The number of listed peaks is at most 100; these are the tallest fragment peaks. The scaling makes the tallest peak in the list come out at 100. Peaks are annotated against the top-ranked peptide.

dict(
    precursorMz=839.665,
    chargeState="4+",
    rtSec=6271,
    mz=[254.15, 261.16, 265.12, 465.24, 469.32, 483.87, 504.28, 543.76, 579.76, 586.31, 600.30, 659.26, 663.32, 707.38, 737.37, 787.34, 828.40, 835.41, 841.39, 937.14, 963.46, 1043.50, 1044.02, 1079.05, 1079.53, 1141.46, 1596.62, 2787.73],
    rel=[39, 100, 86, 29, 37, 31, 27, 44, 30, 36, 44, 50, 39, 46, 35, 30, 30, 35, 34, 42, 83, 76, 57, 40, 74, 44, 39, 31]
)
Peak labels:
  261.16 y2+ +NK
  707.38 y5+ +WFI
  1043.50 y16++
  1079.05 y17++ +A
  659.26 b5+
  787.34 b6+ +K
  543.76 b9++ +GIE
  600.30 b10++ +L
  504.28 y4-NH3+
  835.41 prec-NH3++++
What it could be: {"DREEEKGIELAYLQQLHSQHEDWFINK": "fairly confident"}
PTMs: none
Calculated mass: 3354.6269 Da
Cleavages seen: 7 of 26
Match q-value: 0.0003
Protein: Deoxyguanosine kinase, mitochondrial (Dguok, Q9QX60)
Protein positions: 207-233
Observed mass: 3354.631 Da
Order not fixed by the main ion series: D1-E5, G7-E9, Y12-D22, W23-I25, N26-K27

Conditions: Material from Mus musculus was analysed. The digestion used trypsin. MS instrument: Orbitrap Exploris 480 | fragmentation: HCD.